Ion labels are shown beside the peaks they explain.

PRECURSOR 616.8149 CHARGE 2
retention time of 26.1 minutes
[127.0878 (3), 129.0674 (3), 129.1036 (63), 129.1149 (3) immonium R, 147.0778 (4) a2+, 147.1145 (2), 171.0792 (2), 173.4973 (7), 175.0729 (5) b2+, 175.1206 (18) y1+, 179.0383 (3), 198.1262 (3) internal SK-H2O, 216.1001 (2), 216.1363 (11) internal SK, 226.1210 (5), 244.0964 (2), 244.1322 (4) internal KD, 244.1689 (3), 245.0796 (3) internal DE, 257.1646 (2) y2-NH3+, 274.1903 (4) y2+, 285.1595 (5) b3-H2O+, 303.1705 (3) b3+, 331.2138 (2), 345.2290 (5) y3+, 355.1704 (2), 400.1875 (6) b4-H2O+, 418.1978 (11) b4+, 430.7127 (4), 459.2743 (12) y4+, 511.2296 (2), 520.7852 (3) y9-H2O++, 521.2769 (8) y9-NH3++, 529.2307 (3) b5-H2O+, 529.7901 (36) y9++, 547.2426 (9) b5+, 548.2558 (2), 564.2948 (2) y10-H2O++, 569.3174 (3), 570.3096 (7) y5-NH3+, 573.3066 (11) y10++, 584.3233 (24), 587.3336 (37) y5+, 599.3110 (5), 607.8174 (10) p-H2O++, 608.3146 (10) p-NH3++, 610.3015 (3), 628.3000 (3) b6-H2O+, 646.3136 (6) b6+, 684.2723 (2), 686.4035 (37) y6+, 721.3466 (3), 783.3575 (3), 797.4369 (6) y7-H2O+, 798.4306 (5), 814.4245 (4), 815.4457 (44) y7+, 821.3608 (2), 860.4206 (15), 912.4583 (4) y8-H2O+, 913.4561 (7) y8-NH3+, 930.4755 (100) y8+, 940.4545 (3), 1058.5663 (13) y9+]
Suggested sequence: SSKDEVQNAVR
P(correct): 0.99
Formula: C49H85N17O20
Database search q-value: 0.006
Termini: one end was not made by the enzyme
Residues whose order the peaks leave open: none

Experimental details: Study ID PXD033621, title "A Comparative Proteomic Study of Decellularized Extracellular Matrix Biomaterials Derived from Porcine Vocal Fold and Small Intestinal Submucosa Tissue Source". The sample comes from Sus scrofa. Sample conditions: material: small intestinal submucosa; treatment: decellularized (commercial). Proteolysis: trypsin. Data acquired on Orbitrap Fusion.